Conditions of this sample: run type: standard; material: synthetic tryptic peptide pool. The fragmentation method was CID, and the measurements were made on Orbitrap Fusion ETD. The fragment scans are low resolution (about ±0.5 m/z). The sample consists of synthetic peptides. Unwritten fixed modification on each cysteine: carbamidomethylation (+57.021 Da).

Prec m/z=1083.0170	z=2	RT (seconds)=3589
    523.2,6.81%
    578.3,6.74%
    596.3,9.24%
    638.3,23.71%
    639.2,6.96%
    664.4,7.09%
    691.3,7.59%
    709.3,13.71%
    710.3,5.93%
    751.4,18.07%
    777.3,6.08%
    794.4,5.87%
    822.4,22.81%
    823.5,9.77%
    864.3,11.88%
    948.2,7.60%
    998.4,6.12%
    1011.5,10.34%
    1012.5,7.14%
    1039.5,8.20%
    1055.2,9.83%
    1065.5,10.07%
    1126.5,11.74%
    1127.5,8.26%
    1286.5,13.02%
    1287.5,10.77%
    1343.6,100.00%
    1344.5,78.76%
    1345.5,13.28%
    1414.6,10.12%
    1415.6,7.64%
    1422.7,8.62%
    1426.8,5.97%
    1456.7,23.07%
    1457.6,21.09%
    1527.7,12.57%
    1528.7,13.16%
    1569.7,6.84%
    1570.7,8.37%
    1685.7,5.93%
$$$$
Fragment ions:
523.2 y4
578.3 b5-H2O
596.3 b5
638.3 y5
639.2 y5 isotope
691.3 b6-H2O
709.3 b6
710.3 b6 isotope
751.4 y6
794.4 a7
822.4 b7
823.5 b7 isotope
864.3 y7
998.4 y16++
1011.5 y8
1012.5 y8 isotope
1039.5 b9
1126.5 y9
1127.5 y9 isotope
1286.5 y10
1287.5 y10 isotope
1343.6 y11
1344.5 y11 isotope
1414.6 b12
1415.6 b12 isotope
1456.7 y12
1457.6 y12 isotope
1527.7 b13
1528.7 b13 isotope
1569.7 y13
Peptide matches: {"LGYFDLIGCDFLIDDNFK": 0.99}
Formula: C101H145N21O30S
Calculated monoisotopic mass: 2164.0187 Da
Share of listed intensity explained: 86%
Bonds covered: 11 of 17
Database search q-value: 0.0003
Observed mass: 2164.019 Da
Order not fixed by the main ion series: L1-G2, Y3-D5, D15-K18